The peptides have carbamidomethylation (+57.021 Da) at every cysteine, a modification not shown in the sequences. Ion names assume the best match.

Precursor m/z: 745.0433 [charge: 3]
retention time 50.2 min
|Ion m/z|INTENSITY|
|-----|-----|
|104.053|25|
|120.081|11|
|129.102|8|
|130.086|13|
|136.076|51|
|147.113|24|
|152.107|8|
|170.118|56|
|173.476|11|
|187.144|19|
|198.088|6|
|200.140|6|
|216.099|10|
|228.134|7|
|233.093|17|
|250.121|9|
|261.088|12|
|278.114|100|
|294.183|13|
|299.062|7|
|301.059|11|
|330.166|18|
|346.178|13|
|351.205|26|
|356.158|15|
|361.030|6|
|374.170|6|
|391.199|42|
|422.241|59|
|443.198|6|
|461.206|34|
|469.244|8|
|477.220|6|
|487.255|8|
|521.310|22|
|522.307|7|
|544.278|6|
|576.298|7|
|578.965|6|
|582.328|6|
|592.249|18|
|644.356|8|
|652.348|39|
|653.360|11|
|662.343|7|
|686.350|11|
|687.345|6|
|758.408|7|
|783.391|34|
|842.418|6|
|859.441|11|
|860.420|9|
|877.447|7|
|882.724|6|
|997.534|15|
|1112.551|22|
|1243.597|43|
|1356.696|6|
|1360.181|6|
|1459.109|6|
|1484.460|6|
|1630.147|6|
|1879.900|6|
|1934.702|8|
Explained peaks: 147.113 (y1 +K), 294.183 (y2 +F), 351.205 (y3 +G), 422.241 (y4 +A), 521.310 (y5 +V), 652.348 (y6 +M), 783.391 (y7 +M), 997.534 (y8 +K[+86.0368]), 1112.551 (y9 +D), 1243.597 (y10 +M), 1356.696 (y11 +I), 278.114 (b2 +YN), 391.199 (b3 +I), 877.447 (b8), 129.102 (y1-H2O), 130.086 (y1-NH3), 261.088 (b2-NH3), 374.170 (b3-NH3), 487.255 (b4-NH3), 544.278 (b5-NH3), 859.441 (b8-H2O), 860.420 (b8-NH3), 250.121 (a2), 198.088 (int TN-H2O), 200.140 (int NI-CO), 216.099 (int TN), 228.134 (int NI), 330.166 (int DK[+86.0368]), 346.178 (int K[+86.0368]M), 461.206 (int MDK[+86.0368]), 477.220 (int K[+86.0368]MM), 592.249 (int MDK[+86.0368]M), 104.053 (Imm-M), 120.081 (Imm-F), 136.076 (Imm-Y)
What it could be:
1. YNILGTNTIMDK[+86.0368]MMVAGFK (strong)
Calculated mass: 2232.0993 Da | Precursor mass error: +3.9 ppm | Backbone bonds with an ion: 13 of 18 | Species: Mus musculus | Precursor neutral mass: 2232.108 Da

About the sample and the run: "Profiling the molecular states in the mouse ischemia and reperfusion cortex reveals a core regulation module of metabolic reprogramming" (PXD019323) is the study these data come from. Taxon: Mus musculus. Brain tissue lysed in 8 M urea, reduced, alkylated, trypsin digested; lactylpeptides enriched with pan anti-lactyllysine antibody beads; nanoLC (EASY-nLC 1000, 15 cm C18) on Q Exactive Plus, DDA top 12. Enzymatic digestion was performed using trypsin. Acquisition details: instrument Q Exactive Plus, fragmentation HCD.